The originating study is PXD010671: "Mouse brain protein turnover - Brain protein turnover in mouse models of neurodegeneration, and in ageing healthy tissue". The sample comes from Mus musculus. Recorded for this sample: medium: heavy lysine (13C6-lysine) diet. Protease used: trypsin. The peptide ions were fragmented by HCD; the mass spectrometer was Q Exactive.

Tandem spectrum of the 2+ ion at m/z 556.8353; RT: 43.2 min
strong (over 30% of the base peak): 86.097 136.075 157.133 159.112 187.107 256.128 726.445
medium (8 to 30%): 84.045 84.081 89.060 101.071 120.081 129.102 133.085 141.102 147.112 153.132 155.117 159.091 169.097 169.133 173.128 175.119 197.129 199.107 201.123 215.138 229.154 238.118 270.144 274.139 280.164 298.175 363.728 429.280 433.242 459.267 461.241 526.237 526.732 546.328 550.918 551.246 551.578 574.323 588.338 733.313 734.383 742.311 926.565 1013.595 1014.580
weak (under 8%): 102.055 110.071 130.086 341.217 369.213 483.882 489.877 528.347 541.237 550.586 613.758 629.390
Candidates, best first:
- VSSLPTVYLK(+6.02) [secure]
Modifications: a heavy SILAC label on K10
Formula: C46[13C]6H87N11O15
Mass error: -2.1 ppm
Share of listed intensity explained: 56%
Cleavages seen: 8 of 9
Assigned peaks:
86.10 imm L/I
136.08 imm Y
153.13 y1
159.11 a2
169.10 b2-18
173.13 internal-SL-28
187.11 b2
199.11 internal-PT
201.12 internal-SL
256.13 b3-18
274.14 b3
280.16 internal-SLP-18
298.18 internal-SLP
363.73 y6^2+
369.21 b4-18
429.28 y3
461.24 internal-PTVY
528.35 y4
574.32 internal-PTVYL
629.39 y5
726.45 y6
926.57 y8
1013.60 y9